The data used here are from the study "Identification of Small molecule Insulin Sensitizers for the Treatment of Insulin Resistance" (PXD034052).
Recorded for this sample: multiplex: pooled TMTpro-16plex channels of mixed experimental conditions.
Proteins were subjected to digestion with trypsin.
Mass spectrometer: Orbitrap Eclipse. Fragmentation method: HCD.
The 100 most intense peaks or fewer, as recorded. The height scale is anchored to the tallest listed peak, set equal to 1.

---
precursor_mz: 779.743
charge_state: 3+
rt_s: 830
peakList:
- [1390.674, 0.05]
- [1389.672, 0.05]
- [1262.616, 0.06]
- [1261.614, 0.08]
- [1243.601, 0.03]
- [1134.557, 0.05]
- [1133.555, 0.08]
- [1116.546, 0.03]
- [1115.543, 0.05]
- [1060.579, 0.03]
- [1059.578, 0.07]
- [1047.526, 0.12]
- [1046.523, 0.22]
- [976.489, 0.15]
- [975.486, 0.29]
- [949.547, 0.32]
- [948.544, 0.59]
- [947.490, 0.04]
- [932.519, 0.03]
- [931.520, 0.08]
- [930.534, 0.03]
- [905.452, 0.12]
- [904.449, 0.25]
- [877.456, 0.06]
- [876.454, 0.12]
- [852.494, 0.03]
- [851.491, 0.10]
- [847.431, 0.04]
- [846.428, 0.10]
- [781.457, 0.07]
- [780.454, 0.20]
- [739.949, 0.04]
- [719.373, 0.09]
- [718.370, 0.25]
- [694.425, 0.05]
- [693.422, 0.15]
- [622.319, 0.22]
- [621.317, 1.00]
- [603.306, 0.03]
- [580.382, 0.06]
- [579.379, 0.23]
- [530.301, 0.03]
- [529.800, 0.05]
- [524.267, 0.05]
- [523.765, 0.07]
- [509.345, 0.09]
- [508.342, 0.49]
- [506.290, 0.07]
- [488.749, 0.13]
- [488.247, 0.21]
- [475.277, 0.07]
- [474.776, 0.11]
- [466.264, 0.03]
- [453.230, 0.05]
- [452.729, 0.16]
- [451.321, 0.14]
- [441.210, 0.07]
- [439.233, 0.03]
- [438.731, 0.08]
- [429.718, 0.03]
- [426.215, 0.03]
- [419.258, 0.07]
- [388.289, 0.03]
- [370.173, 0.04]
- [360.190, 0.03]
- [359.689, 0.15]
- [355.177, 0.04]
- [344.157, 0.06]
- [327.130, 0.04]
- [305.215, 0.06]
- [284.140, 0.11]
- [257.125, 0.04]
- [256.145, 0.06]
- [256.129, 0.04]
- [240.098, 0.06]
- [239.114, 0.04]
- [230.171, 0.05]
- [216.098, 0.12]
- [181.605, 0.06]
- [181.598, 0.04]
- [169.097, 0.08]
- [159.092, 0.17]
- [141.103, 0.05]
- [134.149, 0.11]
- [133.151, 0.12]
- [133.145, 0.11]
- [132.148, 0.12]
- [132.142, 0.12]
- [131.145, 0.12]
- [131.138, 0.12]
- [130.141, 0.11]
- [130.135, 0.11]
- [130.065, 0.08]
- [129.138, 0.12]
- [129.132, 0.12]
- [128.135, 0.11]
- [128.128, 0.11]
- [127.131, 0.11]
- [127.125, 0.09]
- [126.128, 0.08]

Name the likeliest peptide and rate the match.
(tmtpro)-NSDPWAASQQPASNAGK(tmtpro) (99%)

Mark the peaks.
reporter: 126.128
reporter: 127.125
reporter: 127.131
reporter: 128.128
reporter: 128.135
reporter: 129.132
reporter: 129.138
reporter: 130.135
reporter: 130.141
reporter: 131.138
reporter: 131.145
reporter: 132.142
reporter: 132.148
reporter: 133.145
reporter: 133.151
reporter: 134.149
int PA-CO: 141.103
Imm-W: 159.092
int PA: 169.097
int SQ: 216.098
int PAS: 256.129
int PW-CO: 256.145
int QQ: 257.125
int PW: 284.140
tag ion: 305.215
int SQQ: 344.157
int PWA: 355.177
int PASN: 370.173
b1: 419.258
int PWAA: 426.215
int SQQP: 441.210
y1: 451.321
y7-NH3(2+): 466.264
y7(2+): 474.776
y7(2+) iso1: 475.277
b2: 506.290
y2: 508.342
y2 iso1: 509.345
y8-H2O(2+): 529.800
y8-H2O(2+) iso1: 530.301
y3: 579.379
y3 iso1: 580.382
b3-H2O: 603.306
b3: 621.317
b3 iso1: 622.319
y4: 693.422
y4 iso1: 694.425
b4: 718.370
b4 iso1: 719.373
y6: 851.491
y6 iso1: 852.494
a5: 876.454
a5 iso1: 877.456
b5: 904.449
b5 iso1: 905.452
y7-H2O: 930.534
y7-NH3: 931.520
y7-NH3 iso1: 932.519
a6: 947.490
y7: 948.544
y7 iso1: 949.547
b6: 975.486
b6 iso1: 976.489
b7: 1046.523
b7 iso1: 1047.526
y8-NH3: 1059.578
y8-NH3 iso1: 1060.579
b8-H2O: 1115.543
b8-H2O iso1: 1116.546
b8: 1133.555
b8 iso1: 1134.557
b9-H2O: 1243.601
b9: 1261.614
b9 iso1: 1262.616
b10: 1389.672
b10 iso1: 1390.674

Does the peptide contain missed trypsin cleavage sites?
None.